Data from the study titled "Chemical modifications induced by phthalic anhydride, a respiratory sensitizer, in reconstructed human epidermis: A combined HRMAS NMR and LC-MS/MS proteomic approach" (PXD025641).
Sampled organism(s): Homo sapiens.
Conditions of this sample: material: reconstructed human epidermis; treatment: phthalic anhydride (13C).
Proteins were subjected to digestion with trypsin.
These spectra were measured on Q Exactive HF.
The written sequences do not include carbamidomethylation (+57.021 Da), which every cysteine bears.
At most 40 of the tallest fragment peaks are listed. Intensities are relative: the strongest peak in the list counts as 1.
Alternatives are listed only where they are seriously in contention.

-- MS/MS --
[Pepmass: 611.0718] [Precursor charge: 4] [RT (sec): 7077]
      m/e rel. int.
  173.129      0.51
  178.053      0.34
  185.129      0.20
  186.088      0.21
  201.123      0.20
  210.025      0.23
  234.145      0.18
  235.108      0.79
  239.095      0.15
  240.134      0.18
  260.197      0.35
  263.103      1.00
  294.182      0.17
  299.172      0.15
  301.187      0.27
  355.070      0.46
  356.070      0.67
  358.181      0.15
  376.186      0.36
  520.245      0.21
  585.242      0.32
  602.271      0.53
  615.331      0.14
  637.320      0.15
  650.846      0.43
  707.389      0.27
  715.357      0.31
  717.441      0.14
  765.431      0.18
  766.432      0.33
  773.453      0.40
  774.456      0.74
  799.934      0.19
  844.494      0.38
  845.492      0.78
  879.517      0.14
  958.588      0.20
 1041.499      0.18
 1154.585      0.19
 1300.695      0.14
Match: KQCANLQNAIADAEQRGELALK (90%)
PTMs: only the fixed ones | Calculated mass: 2440.2493 Da | Cleavages seen: 7 of 21 | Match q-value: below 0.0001 | From protein: Keratin, type II cytoskeletal 5 (KRT5, P13647) | Species: Homo sapiens | Measured neutral mass: 2440.258 Da | Residues whose order the peaks leave open: K1-N5, N8-A9, D12-A20, L21-K22
Fragment assignments: y2 (260.197), y11^2 (615.331), y12 (1300.695), y12^2 (650.846), y13^2 (707.389), y15^2 (799.934), b5 (602.271), b6 (715.357), b6^2 (358.181), b2-NH3 (240.134), b5-NH3 (585.242), int(ANL) (299.172)